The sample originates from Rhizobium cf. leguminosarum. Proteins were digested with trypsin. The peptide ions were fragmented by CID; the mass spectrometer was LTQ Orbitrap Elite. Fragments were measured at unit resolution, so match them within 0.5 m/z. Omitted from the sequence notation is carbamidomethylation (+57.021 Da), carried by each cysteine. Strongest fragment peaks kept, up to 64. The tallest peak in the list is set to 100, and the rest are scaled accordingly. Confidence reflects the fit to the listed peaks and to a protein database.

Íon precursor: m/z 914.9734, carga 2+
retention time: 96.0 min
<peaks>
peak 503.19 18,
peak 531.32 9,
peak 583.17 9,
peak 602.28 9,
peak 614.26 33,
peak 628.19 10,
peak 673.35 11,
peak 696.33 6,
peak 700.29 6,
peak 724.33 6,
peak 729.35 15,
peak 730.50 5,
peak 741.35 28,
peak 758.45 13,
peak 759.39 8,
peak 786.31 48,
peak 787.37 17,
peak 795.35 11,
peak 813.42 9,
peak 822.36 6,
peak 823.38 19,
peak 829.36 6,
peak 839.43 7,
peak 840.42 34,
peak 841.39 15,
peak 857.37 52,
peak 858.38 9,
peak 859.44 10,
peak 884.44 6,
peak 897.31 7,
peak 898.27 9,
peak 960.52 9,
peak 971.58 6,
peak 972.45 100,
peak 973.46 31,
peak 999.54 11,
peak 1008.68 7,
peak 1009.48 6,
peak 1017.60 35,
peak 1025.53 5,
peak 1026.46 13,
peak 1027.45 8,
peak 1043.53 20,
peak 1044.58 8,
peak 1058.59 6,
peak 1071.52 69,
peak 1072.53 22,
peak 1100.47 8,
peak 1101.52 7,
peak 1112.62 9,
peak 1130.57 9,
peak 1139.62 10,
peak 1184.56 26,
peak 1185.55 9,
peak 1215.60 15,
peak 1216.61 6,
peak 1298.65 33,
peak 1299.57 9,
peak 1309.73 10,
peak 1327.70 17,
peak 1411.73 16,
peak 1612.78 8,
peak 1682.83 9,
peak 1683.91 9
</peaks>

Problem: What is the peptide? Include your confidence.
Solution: GVNFLNLVDAGDPVEAAK
Confidence in the match: firm, 99%
Other contenders: none found

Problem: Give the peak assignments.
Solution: y6 at 614.26; y7 at 729.35; y8 at 786.31; y9 at 857.37; y10 at 972.45; y11 at 1071.52; y12 at 1184.56; y13 at 1298.65; b5 at 531.32; b7 at 758.45; b10 at 1043.53; b11 at 1100.47; b12 at 1215.60; b17 at 1682.83; b6-NH3 at 628.19; b7-NH3 at 741.35; b8-NH3 at 840.42; b10-H2O at 1025.53; b10-NH3 at 1026.46; a5 at 503.19; a8 at 829.36; y14 or b14 at 1411.73; y8 isotope at 787.37; b8-NH3 isotope at 841.39; y9 isotope at 858.38; y10 isotope at 973.46; b10-NH3 isotope at 1027.45; b10 isotope at 1044.58; y11 isotope at 1072.53; y12 isotope at 1185.55; b12 isotope at 1216.61; y13 isotope at 1299.57; b17 isotope at 1683.91

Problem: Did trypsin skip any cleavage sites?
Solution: No missed cleavages.

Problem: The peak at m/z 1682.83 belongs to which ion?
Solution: At m/z 1682.83: b17, corresponding to the first 17 residues (GVNFLNLVDAGDPVEAA), charge 1+.